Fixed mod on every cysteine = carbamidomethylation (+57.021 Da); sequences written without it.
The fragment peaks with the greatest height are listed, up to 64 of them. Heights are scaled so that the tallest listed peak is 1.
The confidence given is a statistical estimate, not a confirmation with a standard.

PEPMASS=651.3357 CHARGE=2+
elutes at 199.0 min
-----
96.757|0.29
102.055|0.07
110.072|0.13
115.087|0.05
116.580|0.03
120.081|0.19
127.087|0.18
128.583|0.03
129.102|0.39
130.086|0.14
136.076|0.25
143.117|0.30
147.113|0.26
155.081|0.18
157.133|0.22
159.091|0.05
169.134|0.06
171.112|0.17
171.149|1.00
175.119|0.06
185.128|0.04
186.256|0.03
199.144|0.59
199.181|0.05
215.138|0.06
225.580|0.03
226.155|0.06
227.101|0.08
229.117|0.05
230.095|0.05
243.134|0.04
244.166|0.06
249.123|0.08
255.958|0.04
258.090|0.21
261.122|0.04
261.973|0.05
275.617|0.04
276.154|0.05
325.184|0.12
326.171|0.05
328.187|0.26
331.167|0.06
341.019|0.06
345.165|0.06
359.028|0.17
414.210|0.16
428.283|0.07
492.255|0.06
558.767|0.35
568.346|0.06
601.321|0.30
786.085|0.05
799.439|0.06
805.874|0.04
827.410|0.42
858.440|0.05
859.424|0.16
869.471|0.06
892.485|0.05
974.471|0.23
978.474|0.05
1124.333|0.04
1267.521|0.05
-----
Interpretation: VVEFPEPLDEK
Probability correct: 0.99
Modifications: none; Formula: C60H92N12O20; Mass error: +1.4 ppm; Backbone bonds with an ion: 6 of 10; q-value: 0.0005; Protein match: STAT transcription factor protein interaction domain-containing protein (TRIADDRAFT_52438, B3RID7); Position in protein: 565-575; Measured neutral mass: 1300.657 Da; Residues whose order the peaks leave open: P5-E6, P7-D9
Fragment ions: {"102.06": "immonium E", "120.08": "immonium F", "129.10": "y1-H2O", "130.09": "y1-NH3", "147.11": "y1", "171.15": "a2", "199.14": "b2", "227.10": "int PE", "229.12": "int VE", "276.15": "y2", "326.17": "int PLD", "328.19": "b3", "414.21": "y7++", "601.32": "y5", "827.41": "y7", "974.47": "y8"}

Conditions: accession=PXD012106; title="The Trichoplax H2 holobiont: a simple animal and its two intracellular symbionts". The origin of the sample is Trichoplax sp. H2. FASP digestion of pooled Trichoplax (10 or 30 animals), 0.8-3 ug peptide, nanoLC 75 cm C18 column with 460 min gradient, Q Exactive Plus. Sample details: material: whole animals. Digestion protease: trypsin. Fragmentation type: HCD.